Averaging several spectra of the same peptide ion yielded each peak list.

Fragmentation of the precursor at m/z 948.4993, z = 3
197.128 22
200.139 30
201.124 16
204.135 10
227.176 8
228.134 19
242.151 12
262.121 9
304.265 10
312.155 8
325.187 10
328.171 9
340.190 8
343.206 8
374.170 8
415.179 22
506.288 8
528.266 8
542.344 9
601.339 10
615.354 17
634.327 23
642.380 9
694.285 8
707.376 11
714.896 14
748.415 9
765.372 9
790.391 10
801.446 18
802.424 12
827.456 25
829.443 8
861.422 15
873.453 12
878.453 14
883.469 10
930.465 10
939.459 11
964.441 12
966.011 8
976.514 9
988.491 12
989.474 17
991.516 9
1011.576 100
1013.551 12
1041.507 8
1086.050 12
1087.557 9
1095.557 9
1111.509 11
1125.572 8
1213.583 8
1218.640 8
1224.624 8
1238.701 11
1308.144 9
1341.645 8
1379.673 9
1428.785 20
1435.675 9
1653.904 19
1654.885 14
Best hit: NLPVMVM(ox)LFEPQPLELFATDKAPAR
Reliability: tentative
Not ruled out: NLPVM(ox)VMLFEPQPLELFATDKAPAR [tentative]
The site of the modification is ambiguous.
Source protein: Bifunctional riboflavin kinase/FMN adenylyltransferase (ribF, P0AG40); Position in protein: 47-71
Ions assigned, assuming the first: 200.139 = a2; 228.134 = b2; 325.187 = b3; 328.171 = int(PVM); 340.190 = int(PLE); 343.206 = y3; 374.170 = int(FEP); 542.344 = y5; 714.896 = y13^2+; 827.456 = y15^2+; 829.443 = y8; 883.469 = y16-NH3^2+; 976.514 = y9; 1013.551 = y18-NH3^2+; 1095.557 = y19^2+; 1218.640 = y11; 1428.785 = y13; 1653.904 = y15; 1654.885 = y15 isotope

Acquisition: The origin of the sample is Escherichia coli. Fragmentation mode: HCD.